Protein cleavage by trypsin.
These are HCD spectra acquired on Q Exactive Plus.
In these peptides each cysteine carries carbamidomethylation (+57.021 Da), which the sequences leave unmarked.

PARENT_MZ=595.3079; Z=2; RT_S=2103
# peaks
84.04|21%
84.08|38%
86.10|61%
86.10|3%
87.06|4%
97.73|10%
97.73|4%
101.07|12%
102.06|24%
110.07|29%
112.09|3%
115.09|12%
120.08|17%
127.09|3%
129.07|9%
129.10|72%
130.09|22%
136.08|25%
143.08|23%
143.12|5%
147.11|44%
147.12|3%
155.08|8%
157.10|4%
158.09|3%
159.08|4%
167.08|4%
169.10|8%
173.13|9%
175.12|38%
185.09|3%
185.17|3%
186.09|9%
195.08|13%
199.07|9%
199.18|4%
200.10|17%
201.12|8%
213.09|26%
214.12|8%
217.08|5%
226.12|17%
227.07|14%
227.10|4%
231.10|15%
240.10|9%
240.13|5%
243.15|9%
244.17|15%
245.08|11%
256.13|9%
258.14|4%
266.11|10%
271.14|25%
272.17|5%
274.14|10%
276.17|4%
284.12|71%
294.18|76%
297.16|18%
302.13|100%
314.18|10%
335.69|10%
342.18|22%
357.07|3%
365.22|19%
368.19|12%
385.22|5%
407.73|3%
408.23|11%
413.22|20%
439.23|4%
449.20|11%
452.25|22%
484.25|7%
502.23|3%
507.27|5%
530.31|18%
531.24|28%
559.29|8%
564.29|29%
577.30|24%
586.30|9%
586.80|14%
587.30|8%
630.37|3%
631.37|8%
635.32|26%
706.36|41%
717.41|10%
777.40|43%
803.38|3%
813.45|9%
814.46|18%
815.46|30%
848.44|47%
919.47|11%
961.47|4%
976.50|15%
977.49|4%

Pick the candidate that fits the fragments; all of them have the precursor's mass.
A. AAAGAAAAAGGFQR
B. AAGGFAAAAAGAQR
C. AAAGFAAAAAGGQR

A fits best. Matched b and y fragment ions: 15 for A, 3 for B and 7 for C.

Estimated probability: 0.99
Peak identities: {"84.04": "immonium Q-NH3", "101.07": "immonium Q", "112.09": "immonium R-NH3", "115.09": "a2", "120.08": "immonium F", "143.08": "b2", "158.09": "y1-NH3", "175.12": "y1", "186.09": "int. AGG", "200.10": "int. AAG", "214.12": "b3", "243.15": "a4", "271.14": "b4", "314.18": "a5", "342.18": "b5", "385.22": "a6", "413.22": "b6", "484.25": "b7", "507.27": "y4", "564.29": "y5", "586.30": "prec-H2O²⁺", "635.32": "y6", "706.36": "y7", "777.40": "y8", "848.44": "y9", "919.47": "y10", "976.50": "y11"}